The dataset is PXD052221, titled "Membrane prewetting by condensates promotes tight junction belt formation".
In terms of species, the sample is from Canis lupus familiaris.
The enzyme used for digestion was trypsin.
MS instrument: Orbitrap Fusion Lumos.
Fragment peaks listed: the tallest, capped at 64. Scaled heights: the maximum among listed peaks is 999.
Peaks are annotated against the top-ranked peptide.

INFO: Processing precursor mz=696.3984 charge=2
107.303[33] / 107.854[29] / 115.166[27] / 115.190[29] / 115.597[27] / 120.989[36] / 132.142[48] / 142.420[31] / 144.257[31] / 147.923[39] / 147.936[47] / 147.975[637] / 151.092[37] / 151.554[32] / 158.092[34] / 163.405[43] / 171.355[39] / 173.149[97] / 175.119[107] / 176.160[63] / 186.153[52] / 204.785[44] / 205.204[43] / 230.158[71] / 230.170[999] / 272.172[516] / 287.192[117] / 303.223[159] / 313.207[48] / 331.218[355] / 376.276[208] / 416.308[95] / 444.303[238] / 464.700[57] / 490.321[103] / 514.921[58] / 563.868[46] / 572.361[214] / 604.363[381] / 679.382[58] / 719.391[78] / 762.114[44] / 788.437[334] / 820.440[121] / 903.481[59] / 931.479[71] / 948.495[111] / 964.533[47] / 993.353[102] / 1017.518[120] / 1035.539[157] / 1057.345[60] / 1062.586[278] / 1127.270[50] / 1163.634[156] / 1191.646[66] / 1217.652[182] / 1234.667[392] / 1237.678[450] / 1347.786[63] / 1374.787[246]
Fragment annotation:
* 376.276 = y1
* 490.321 = y2
* 604.363 = y3
* 719.391 = y4
* 820.440 = y5
* 948.495 = y6
* 331.218 = b1
* 444.303 = b2
* 572.361 = b3
* 788.437 = b5
* 931.479 = y6-NH3
* 303.223 = a1
* 416.308 = a2
* 230.170 = cleaved tag
Best candidate: [TMT6plex]-TIQTDNNK[TMT6plex]
Confidence: confident, 99%
Formula: C53[13C]8H104N14[15N]2O20
Intensity explained: 41%
Measured neutral mass: 1390.782 Da
Order not fixed by the main ion series: none